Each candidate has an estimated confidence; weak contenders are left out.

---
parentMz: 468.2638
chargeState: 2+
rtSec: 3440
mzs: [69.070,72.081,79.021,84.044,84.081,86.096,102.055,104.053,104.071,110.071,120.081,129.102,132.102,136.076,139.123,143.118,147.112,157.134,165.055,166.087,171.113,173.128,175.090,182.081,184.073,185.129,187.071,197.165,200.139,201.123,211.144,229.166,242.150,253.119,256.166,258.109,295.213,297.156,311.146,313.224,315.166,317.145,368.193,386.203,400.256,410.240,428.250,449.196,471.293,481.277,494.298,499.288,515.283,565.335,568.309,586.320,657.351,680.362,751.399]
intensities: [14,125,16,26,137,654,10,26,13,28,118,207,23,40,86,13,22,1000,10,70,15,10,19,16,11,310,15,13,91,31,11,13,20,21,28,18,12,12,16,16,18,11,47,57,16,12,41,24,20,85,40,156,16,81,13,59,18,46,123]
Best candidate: AIADAKLSF - 99%
Chemical formula: C43H70N10O13 | Intensity explained: 70% | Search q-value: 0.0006 | Protein match: 1-phosphatidylinositol 4,5-bisphosphate phosphodiesterase gamma-2 (PLCG2, P16885) | Position in protein: 497-505 | Precursor neutral mass: 934.513 Da
Identified fragments: 166.09: y1, 253.12: y2, 494.30: y4, 565.34: y5, 680.36: y6, 751.40: y7, 185.13: b2, 256.17: b3, 157.13: a2, 173.13: internal LS-CO, 187.07: internal AD, 200.14: internal AK, 201.12: internal LS, 258.11: internal ADA, 313.22: internal AKL, 315.17: internal DAK, 386.20: internal ADAK, 400.26: internal AKLS, 428.25: internal DAKL, 84.08: imm(K-NH3), 86.10: imm(L/I), 120.08: imm(F)

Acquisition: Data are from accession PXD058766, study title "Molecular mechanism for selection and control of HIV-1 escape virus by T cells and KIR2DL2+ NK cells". Species in the dataset: Homo sapiens and Human immunodeficiency virus 1. HLA class I-peptide complexes immunoprecipitated with W6/32 from infected cells, acid-eluted, RP-HPLC pre-fractionated into odd/even pools; nanoLC C18 60 min gradient, Q Exactive HF-X DDA, HCD. Recorded for this sample: strain: CD4.221-C*12:02; material: B lymphoblastoid cells; treatment: HIV-1 NL4-3 PolV472A infection; genotype: virus Pol V472A mutant; time: 3 days post infection; extract: HLA class I peptides (W6/32 immunoprecipitation); fraction: even fraction pool. These peptides were analyzed without prior protease digestion.